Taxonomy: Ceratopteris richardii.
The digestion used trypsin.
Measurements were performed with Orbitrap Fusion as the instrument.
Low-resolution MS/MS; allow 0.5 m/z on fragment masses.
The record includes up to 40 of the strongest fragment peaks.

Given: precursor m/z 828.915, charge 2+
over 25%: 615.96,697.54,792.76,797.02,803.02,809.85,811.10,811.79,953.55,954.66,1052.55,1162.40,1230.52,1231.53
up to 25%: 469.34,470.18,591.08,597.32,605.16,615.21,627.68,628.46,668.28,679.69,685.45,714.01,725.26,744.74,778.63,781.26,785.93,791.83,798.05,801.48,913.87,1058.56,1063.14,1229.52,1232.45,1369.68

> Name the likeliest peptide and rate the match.
TWDSDVDLQKPAGPK
Assignment confidence: confident

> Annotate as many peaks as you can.
469.34 (y5); 597.32 (y6); 605.16 (b5); 685.45 (y13++); 725.26 (y7); 778.63 (y14++); 953.55 (y9); 954.66 (y9 isotope); 1052.55 (y10); 1369.68 (y13)

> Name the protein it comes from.
Flavin-containing monooxygenase (KP509_34G032600, A0A8T2QIM5), residues 288 to 302.